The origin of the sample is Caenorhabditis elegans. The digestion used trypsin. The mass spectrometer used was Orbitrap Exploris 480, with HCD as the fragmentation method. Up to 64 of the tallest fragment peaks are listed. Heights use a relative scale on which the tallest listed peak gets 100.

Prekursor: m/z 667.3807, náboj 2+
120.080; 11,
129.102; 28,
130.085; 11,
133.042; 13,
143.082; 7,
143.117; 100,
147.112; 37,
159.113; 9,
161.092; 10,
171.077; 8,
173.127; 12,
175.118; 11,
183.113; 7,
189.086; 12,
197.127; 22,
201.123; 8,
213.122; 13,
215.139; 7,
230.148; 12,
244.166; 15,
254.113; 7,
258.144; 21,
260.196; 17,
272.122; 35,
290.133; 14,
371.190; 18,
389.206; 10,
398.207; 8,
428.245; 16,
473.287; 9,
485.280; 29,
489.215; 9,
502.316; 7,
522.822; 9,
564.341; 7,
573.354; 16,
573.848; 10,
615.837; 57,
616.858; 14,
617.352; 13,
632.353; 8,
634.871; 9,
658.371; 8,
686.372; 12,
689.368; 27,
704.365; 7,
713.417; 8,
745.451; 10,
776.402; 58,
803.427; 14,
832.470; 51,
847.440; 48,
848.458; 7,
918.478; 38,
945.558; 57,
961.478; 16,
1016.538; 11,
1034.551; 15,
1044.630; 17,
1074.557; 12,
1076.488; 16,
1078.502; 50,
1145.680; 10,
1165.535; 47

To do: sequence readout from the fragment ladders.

For the precursor at m/z 667.3807 in charge state 2+, the neutral mass is 1332.747 Da.

Here is the y series, read from the C-terminus and starting from water plus a proton (19.018):
y1 147.112: +128.094 = K
y2 260.196: +113.084 = L/I
y4 502.316: +242.120 = perhaps E + L/I, or K + N, or N + Q (order unknown)
y5 617.352: +115.036 = D
y6 745.451: +128.099 = K
y7 832.470: +87.019 = S
y8 945.558: +113.088 = L/I
y9 1044.630: +99.072 = V
y10 1145.680: +101.050 = T
What is left from the last y ion to MH+: 188.07 = perhaps G + M, or S + T (order unknown)

Series: b; read from: N-terminus; start: a proton (1.007):
b2 189.086: +188.079 = perhaps G + M, or S + T (order unknown)
b3 290.133: +101.047 = T
b4 389.206: +99.073 = V
b ion 961.478: +572.272 = a gap that this step does not resolve
b ion 1074.557: +113.079 = L/I
Interval from the last b ion to the full peptide (MH+ less H2O): 241.19 = perhaps K + L/I (order unknown)

Between the cleavages of b 961.478 and y 502.316, by the precursor mass: 129.03 = E

Sequence with mass gaps: {188.079}TVLSKDELLK. Each L may be isoleucine.

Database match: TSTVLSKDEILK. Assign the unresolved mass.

The gap of 188.079 is TS, calculated 188.080.
Peptide mass: 1332.750 Da (calculated).

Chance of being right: 99%
Annotated peaks: y1-H2O 129.102, y1-NH3 130.085, y1 147.112, a2 161.092, b2-H2O 171.077, b2 189.086, y2 260.196, b3-H2O 272.122, b3 290.133, b4-H2O 371.190, b4 389.206, y8 2+ 473.287, y4 502.316, y9 2+ 522.822, y10-H2O 2+ 564.341, y11 2+ 616.858, y5 617.352, p-H2O 2+ 658.371, y6 745.451, y7 832.470, y8 945.558, b9 961.478, y9 1044.630, b10 1074.557, y10 1145.680